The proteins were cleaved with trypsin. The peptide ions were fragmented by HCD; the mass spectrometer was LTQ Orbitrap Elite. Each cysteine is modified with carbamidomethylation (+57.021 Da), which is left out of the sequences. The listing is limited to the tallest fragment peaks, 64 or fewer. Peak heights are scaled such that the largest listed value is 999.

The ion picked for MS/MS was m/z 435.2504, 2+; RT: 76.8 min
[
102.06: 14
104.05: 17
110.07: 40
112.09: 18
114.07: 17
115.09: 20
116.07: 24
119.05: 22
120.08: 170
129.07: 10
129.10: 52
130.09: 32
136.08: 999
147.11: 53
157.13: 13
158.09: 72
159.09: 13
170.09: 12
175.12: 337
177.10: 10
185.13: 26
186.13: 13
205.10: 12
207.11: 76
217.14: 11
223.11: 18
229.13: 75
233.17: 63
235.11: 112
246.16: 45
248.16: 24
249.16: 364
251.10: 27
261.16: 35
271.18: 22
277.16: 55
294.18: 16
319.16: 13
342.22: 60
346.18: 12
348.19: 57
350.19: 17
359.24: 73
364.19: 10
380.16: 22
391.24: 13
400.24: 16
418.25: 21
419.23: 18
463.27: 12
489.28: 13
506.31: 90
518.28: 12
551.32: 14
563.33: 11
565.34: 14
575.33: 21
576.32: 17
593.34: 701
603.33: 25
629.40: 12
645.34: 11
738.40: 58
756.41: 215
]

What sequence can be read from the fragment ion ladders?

A neutral mass of 868.486 Da follows from the precursor at m/z 435.2504 with charge 2+.

Reading the y ions from the C-terminus, with water plus a proton (19.018) as the start:
y1 175.12: +156.10 = R
y2 246.16: +71.04 = A
y3 359.24: +113.08 = L/I
y4 506.31: +147.07 = F
y5 593.34: +87.03 = S
y6 756.41: +163.07 = Y
Interval from the last y ion to the full peptide (MH+): 113.08 = L/I

b ions in order from the N-terminus, measured from a proton (1.007):
b2 277.16: +276.15 = tentatively L/I + Y, order unknown
b3 364.19: +87.03 = S

The assignment is LYSFLAR, and calculation gives its mass as 868.481 Da. The steps do not tell L from I, so the letters chosen there are not shown by the ladders.

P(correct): 0.99
Identified fragments:
y1	175.12
y2	246.16
y3	359.24
y4	506.31
y5	593.34
y6	756.41
b2	277.16
b3	364.19
y1-NH3	158.09
y2-NH3	229.13
y3-NH3	342.22
y4-NH3	489.28
y5-H2O	575.33
y5-NH3	576.32
y6-H2O	738.40
b3-H2O	346.18
a2	249.16
int LA-CO	157.13
int LA	185.13
int SF-CO	207.11
int YS-CO	223.11
int FL-CO	233.17
int SF	235.11
int YS	251.10
int FL	261.16
int SFL	348.19
int SFLA	419.23
Imm-R-NH3	112.09
Imm-F	120.08
Imm-Y	136.08